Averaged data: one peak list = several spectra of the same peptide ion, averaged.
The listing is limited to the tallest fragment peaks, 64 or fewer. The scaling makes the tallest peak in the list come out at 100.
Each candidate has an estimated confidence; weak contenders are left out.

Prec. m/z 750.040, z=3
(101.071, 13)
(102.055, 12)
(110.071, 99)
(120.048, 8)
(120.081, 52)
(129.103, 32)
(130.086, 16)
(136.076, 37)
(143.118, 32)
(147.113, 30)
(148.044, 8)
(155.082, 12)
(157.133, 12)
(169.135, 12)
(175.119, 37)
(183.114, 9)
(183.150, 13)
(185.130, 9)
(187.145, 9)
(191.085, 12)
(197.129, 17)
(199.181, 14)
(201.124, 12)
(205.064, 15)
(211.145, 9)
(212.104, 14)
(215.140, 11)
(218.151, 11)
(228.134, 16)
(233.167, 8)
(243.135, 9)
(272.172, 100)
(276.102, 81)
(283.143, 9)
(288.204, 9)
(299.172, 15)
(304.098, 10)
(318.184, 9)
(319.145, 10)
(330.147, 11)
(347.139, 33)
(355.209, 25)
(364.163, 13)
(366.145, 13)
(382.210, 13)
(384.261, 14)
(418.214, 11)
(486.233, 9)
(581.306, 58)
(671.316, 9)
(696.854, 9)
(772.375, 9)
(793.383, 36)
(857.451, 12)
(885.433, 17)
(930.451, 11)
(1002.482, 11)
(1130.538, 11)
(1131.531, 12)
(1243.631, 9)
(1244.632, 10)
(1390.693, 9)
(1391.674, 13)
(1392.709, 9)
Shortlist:
1. AGM(ox)AVGLAGLF(deam)IEAHPDPEHAK - confident
Chemical formula: C100H154N26O31S
Matched intensity: 60%
Cleavages seen: 11 of 21
Organism: Escherichia coli
Residues the ladder does not order: A1-M3, V5-L10, E13-A14, P16-D17, P18-E19
Fragment matches: 147.113 y1 | 218.151 y2 | 355.209 y3 | 581.306 y5 | 793.383 y7 | 930.451 y8 | 1130.538 y10 | 1243.631 y11 | 1391.674 y12 | 276.102 b3 | 347.139 b4 | 857.451 b10 | 129.103 y1-H2O | 130.086 y1-NH3 | 201.124 y2-NH3 | 772.375 y14-H2O(2+) | 212.104 b3-CH4SO | 283.143 b4-CH4SO | 382.210 b5-CH4SO | 101.071 a2 | 319.145 a4 | 157.133 LA-CO internal | 185.130 LA internal | 205.064 GM(ox) internal | 215.140 IE-CO internal | 228.134 AVG internal | 243.135 IE internal | 299.172 GLAG internal | 364.163 PEH internal | 102.055 immonium E | 110.071 immonium H | 120.081 immonium F | 1131.531 y10 iso1 | 1244.632 y11 iso1

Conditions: Sample species: Escherichia coli. The method of fragmentation was HCD.